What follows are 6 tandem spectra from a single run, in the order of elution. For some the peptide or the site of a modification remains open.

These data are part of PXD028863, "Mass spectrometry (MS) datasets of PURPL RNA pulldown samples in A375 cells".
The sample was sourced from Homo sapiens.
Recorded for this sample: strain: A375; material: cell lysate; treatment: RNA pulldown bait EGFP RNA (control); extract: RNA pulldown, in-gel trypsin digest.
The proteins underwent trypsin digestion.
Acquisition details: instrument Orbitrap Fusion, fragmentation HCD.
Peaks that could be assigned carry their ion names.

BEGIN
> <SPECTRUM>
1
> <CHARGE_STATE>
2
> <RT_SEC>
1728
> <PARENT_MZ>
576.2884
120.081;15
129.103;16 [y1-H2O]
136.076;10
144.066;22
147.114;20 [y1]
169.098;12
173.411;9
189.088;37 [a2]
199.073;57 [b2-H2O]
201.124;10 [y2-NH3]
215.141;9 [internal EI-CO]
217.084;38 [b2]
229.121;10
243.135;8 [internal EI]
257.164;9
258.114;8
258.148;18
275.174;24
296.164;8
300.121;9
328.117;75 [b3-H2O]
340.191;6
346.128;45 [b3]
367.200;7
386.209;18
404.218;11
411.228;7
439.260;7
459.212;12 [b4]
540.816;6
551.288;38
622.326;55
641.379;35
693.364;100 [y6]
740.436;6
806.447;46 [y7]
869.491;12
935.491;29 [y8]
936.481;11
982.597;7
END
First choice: SEEIKMSEAK (prob. 90%)

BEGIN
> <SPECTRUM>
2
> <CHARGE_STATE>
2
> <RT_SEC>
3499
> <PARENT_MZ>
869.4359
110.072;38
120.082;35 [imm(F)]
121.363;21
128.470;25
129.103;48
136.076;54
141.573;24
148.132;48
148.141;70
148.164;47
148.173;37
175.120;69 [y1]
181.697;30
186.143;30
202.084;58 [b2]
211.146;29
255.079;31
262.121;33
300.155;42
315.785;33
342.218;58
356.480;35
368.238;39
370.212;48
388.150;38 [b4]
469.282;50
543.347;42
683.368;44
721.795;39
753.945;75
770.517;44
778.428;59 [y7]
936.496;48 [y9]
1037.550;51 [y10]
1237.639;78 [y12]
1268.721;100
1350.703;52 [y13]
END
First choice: NSGELEATSAFLASGQR (prob. 90%)

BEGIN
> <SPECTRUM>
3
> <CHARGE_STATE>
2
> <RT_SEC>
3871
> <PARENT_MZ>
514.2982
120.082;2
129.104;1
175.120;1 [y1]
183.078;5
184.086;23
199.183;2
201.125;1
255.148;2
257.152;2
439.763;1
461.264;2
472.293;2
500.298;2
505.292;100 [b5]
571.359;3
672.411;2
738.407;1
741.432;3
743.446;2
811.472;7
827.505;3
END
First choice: RGPPPPPPGR (prob. 45%)

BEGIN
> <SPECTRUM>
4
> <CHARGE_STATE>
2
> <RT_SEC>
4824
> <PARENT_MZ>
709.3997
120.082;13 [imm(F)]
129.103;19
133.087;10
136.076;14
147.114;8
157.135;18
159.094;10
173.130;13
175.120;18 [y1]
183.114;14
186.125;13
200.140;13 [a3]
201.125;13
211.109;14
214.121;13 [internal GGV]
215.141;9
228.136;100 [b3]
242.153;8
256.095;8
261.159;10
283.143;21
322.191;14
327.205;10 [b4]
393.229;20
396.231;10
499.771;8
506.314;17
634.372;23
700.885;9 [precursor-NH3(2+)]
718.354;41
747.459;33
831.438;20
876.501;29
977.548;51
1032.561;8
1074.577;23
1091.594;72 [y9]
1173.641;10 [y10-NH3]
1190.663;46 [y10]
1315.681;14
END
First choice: IGGVFQDLVVNTR (prob. 90%)

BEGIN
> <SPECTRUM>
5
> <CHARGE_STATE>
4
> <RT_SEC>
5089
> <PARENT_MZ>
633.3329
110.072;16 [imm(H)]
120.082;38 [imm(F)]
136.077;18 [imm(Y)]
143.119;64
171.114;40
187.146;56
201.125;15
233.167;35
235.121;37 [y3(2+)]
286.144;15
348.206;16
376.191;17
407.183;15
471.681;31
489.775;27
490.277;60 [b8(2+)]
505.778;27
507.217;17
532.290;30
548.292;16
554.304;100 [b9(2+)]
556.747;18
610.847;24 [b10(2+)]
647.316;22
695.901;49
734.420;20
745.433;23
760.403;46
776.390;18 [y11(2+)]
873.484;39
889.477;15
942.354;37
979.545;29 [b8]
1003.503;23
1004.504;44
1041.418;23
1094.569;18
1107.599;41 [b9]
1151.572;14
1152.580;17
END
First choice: IHNKLEFPQIIYMDRYMYR (prob. 55%)

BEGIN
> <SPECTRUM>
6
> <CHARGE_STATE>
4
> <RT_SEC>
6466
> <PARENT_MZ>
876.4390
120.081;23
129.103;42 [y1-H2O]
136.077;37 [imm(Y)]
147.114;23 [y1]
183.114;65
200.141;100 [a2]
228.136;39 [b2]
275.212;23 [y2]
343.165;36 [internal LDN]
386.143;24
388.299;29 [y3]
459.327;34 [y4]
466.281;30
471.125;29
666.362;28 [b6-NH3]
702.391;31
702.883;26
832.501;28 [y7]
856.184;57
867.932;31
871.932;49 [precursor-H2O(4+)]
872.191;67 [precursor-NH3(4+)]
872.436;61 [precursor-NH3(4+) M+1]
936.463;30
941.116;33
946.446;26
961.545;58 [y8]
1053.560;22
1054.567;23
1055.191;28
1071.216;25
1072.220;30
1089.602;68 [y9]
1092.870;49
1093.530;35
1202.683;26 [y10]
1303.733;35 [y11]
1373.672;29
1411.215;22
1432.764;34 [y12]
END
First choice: QVLDNLTM(+15.99)EKSDLEM(+15.99)QYETLQEELMALKK (prob. 90%)